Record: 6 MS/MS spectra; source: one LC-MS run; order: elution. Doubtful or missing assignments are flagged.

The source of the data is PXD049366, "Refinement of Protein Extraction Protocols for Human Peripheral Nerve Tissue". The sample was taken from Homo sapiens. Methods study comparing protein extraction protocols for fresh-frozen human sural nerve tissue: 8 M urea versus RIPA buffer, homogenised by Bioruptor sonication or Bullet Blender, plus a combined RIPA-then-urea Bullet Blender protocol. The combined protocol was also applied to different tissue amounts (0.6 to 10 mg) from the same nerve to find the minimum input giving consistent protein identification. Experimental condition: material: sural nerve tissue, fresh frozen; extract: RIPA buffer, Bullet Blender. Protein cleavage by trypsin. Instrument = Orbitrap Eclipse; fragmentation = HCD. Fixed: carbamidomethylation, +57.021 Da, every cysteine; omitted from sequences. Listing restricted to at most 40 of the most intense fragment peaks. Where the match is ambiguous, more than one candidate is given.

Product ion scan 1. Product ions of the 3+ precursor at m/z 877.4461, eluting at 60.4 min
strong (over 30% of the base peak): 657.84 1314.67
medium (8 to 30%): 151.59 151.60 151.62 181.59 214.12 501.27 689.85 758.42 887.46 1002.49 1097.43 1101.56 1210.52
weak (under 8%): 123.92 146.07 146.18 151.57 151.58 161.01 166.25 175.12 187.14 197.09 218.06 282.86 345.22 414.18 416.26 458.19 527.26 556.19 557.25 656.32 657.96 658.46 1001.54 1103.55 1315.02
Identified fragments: {"y1": 175.12, "a2": 187.14}
Best hit: ITEYQHEARTLLMENAERVGNR
Chance of being right: 0.35

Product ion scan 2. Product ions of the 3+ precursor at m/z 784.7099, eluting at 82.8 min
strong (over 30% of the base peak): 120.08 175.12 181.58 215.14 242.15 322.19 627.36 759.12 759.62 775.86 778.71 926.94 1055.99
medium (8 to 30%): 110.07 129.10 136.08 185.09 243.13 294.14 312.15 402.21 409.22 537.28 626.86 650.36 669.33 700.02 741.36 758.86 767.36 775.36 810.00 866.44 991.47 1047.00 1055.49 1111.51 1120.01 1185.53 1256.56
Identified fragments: {"y1": 175.12, "y2": 322.19, "y3": 409.22, "y4": 537.28, "y5": 650.36, "y7": 866.44, "y15++": 926.94, "y16++": 991.47, "y17++": 1055.99, "y18++": 1120.01, "b2": 242.15, "y18-NH3++": 1111.51, "prec-H2O+++": 778.71, "int TL": 215.14, "immonium F": 120.08}
Best hit: LQEEMLQREEAEN(+0.98)TLQSFR
Chance of being right: 0.90
Error: +0.7 ppm
Cleavages seen: 10 of 18

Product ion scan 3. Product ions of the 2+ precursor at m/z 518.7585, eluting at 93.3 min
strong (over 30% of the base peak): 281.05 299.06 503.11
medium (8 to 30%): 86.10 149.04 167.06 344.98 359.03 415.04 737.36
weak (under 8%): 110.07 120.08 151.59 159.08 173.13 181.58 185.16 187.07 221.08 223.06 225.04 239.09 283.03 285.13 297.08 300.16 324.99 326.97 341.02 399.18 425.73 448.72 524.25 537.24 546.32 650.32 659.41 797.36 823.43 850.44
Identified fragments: {"y4": 537.24, "y5": 650.32, "y6": 737.36, "y7": 850.44, "y7++": 425.73, "b2": 187.07, "b3": 300.16, "a2": 159.08, "immonium L/I": 86.10, "immonium H": 110.07, "immonium F": 120.08}
Best hit: DAISIFHYA
Chance of being right: 0.70

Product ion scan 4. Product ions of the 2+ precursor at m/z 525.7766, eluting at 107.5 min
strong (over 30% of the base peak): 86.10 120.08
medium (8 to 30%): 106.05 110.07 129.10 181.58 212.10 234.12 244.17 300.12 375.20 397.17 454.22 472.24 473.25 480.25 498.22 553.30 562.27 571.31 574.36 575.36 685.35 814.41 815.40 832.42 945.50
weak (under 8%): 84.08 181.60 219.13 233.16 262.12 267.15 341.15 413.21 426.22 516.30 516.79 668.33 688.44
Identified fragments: {"y1": 106.05, "y2": 219.13, "y4": 480.25, "b5": 472.24, "b6": 571.31, "b7": 685.35, "b8": 832.42, "b9": 945.50, "b3-H2O": 212.10, "b4-H2O": 341.15, "b5-H2O": 454.22, "b6-H2O": 553.30, "b7-NH3": 668.33, "b8-H2O": 814.41, "b8-NH3": 815.40, "int NF-CO": 234.12, "int NF": 262.12, "int NFL": 375.20, "immonium L/I": 86.10, "immonium F": 120.08}
Best hit: AGTELVNFLS
Chance of being right: 0.99
Error: -0.6 ppm
Cleavages seen: 5 of 9
Cleavage: one end was not made by the enzyme

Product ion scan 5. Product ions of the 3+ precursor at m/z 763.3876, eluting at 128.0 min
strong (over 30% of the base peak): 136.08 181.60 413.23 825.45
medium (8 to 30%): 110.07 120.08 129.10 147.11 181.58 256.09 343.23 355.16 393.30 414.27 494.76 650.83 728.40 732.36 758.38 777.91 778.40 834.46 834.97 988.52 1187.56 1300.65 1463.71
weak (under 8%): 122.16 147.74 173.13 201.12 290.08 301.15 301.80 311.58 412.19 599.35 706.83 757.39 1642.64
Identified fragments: {"y1": 147.11, "y3": 343.23, "y4": 414.27, "y6": 599.35, "y7": 728.40, "y8": 825.45, "y8++": 413.23, "y9": 988.52, "y9++": 494.76, "b11": 1187.56, "b12": 1300.65, "b13": 1463.71, "y1-H2O": 129.10, "b3-H2O": 256.09, "b4-H2O": 355.16, "prec-H2O+++": 757.39, "int TV-CO": 173.13, "int TV": 201.12, "int CE": 290.08, "int PEGQ": 412.19, "immonium Y": 136.08}
Best hit: DGTVLCELIN(+0.98)ALYPEGQAPVK
Chance of being right: 0.80

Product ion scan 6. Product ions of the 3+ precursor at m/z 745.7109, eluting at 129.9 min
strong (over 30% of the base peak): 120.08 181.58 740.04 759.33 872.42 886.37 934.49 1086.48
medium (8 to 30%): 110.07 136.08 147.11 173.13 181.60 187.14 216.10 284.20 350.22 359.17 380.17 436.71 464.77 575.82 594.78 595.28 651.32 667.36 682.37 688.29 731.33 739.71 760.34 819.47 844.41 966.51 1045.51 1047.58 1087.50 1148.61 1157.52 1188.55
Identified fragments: {"y1": 147.11, "y7": 819.47, "y8": 934.49, "y9": 1047.58, "y10": 1148.61, "y12++": 682.37, "b3": 359.17, "b6": 688.29, "b7": 759.33, "b7++": 380.17, "b8": 872.42, "b8++": 436.71, "b10": 1087.50, "b11": 1188.55, "b11++": 594.78, "b12++": 651.32, "a7": 731.33, "prec-H2O+++": 739.71, "prec-NH3+++": 740.04, "int SQ": 216.10, "b11++ isotope": 595.28}
Best hit: SRDAEEAISQTIDTIVDMIK
Chance of being right: 0.90
Error: +0.4 ppm
Cleavages seen: 9 of 19
Cleavage: one end was not made by the enzyme